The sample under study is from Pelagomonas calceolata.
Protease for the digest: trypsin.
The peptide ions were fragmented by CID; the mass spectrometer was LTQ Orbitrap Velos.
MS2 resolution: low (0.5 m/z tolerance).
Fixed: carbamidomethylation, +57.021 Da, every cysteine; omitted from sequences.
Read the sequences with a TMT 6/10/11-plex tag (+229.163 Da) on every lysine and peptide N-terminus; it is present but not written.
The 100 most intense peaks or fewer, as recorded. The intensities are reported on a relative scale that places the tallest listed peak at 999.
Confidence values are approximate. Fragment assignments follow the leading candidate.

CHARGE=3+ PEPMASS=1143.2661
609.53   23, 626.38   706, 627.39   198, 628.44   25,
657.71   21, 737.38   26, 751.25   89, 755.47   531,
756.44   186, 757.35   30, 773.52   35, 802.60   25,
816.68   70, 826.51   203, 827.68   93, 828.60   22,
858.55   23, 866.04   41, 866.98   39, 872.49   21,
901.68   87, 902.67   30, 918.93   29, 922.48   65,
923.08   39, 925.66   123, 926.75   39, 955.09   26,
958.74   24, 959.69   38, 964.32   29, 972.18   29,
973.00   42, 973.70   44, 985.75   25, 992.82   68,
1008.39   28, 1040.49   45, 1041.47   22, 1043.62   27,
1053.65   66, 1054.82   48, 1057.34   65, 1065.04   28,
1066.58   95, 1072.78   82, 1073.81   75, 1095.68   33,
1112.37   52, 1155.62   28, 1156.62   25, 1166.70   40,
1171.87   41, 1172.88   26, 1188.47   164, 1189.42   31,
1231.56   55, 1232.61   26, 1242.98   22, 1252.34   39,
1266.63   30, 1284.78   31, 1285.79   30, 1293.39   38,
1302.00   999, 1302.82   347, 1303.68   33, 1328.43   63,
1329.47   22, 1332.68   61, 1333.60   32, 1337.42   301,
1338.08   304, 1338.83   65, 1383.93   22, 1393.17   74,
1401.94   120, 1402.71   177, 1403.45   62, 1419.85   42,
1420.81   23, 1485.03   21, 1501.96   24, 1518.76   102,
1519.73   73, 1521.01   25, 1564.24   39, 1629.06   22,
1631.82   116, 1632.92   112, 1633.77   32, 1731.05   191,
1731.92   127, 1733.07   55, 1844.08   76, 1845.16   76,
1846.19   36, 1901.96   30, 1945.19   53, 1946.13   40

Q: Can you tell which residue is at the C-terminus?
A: Arginine, symbol R.

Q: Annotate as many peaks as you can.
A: y5 (626.38), y6 +E (755.47), y7 +A (826.51), y8 +V (925.66), y9 +Q (1053.65), y10 +L (1166.70), b6 (901.68), b10 (1231.56), b11 +T (1332.68), b13 +SV (1518.76), b14 +I (1631.82), b15 +V (1731.05), b16 +L (1844.08), b21++ (1188.47), b23++ +QV (1302.00), b24++ +A (1337.42), b25++ +E (1401.94), b12-NH3 (1402.71), y5 isotope (627.39), y6 isotope (756.44), y7 isotope (827.68), b6 isotope (902.67), y8 isotope (926.75), y9 isotope (1054.82), b10 isotope (1232.61), b11 isotope (1333.60), b13 isotope (1519.73), b14 isotope (1632.92), b15 isotope (1731.92), b16 isotope (1845.16)

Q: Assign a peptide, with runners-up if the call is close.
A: {"AQDEEVGDGTTSVIVLTGEMLQVAEPLLQR": "99%"}

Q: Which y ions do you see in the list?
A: y5, y6, y7, y8, y9 and y10.

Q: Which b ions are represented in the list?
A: b6, b10, b11, b13, b14, b15, b16, b21, b23, b24 and b25.